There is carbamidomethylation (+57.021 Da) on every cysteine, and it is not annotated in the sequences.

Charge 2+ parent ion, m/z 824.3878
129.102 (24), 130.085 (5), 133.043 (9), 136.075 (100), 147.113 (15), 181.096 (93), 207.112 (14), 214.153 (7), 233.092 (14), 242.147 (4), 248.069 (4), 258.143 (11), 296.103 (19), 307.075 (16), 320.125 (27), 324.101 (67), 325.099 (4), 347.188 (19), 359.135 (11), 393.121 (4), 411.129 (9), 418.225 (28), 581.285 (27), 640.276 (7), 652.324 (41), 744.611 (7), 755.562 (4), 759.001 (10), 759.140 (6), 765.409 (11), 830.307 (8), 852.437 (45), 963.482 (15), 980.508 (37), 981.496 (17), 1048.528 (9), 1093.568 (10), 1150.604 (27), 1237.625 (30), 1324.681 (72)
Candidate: YCSSGLQSIAYAAEK (very strong)
Chemical formula: C71H110N18O25S | Error: +0.0 ppm | Cleavages seen: 12 of 14 | Source protein: 3-ketoacyl-CoA thiolase (fadA, O32177) | Species: Bacillus subtilis | Neutral mass: 1646.761 Da | Order not shown by the fragments: Y1-C2, A13-E14
Assigned peaks:
129.102 24 y1-H2O
130.085 5 y1-NH3
133.043 9 imm C(cam)
136.075 100 imm Y
147.113 15 y1
181.096 93 none
207.112 14 none
214.153 7 int. LQ-CO
233.092 14 none
242.147 4 int. LQ
248.069 4 int. CS
258.143 11 y2-H2O
296.103 19 a2
307.075 16 none
320.125 27 none
324.101 67 b2
325.099 4 none
347.188 19 y3
359.135 11 none
393.121 4 b3-H2O
411.129 9 b3
418.225 28 y4
581.285 27 y5
640.276 7 none
652.324 41 y6
744.611 7 none
755.562 4 none
759.001 10 none
759.140 6 none
765.409 11 y7
830.307 8 none
852.437 45 y8
963.482 15 y9-NH3
980.508 37 y9
981.496 17 none
1048.528 9 none
1093.568 10 y10
1150.604 27 y11
1237.625 30 y12
1324.681 72 y13

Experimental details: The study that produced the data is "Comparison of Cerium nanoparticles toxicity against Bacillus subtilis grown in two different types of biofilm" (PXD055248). Species of origin: Bacillus subtilis. The digest was prepared with trypsin. Note that the instrument was Q Exactive.